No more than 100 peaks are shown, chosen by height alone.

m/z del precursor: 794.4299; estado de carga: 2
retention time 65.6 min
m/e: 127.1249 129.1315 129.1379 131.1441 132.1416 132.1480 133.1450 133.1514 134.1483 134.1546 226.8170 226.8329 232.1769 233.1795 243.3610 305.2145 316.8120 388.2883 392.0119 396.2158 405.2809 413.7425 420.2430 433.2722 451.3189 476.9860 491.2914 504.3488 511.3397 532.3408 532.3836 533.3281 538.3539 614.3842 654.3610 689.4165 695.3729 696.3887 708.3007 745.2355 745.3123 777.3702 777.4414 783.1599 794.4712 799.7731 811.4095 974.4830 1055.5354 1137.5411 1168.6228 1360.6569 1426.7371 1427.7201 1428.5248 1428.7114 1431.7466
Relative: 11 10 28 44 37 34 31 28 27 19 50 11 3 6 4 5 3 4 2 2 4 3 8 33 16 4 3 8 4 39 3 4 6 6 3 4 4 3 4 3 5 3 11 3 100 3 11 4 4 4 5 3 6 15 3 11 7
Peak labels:
| m/z | ion |
|---|---|
| 451.3189 | y1 +K[TMTpro] |
| 614.3842 | y2 +Y |
| 777.4414 | y3 +Y |
| 1055.5354 | y5 +YD |
| 1168.6228 | y6 +I |
| 420.2430 | b1 +[TMTpro]-N[Deamidated] |
| 533.3281 | b2 +I |
| 696.3887 | b3 +Y |
| 811.4095 | b4 +D |
| 974.4830 | b5 +Y |
| 1137.5411 | b6 +Y |
| 305.2145 | whole tag |
| 127.1249 | reporter ion |
| 129.1315 | reporter ion |
| 129.1379 | reporter ion |
| 131.1441 | reporter ion |
| 132.1416 | reporter ion |
| 132.1480 | reporter ion |
| 133.1450 | reporter ion |
| 133.1514 | reporter ion |
| 134.1483 | reporter ion |
| 134.1546 | reporter ion |
Hits:
1. [TMTpro]-N[Deamidated]IYDYYK[TMTpro] (prob. 99%)
Modified residues: a TMTpro tag on the N-terminus, deamidation on N1 and a TMTpro tag on K7; Chemical formula: C63[13C]14H112N10[15N]4O21; Monoisotopic mass: 1586.8478 Da; Explained intensity: 49%; Bonds covered: 6 of 6; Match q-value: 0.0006; Stretches of unproven order: none

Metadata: The peptides result from digestion with trypsin. The instrument in this experiment was Orbitrap Fusion Lumos.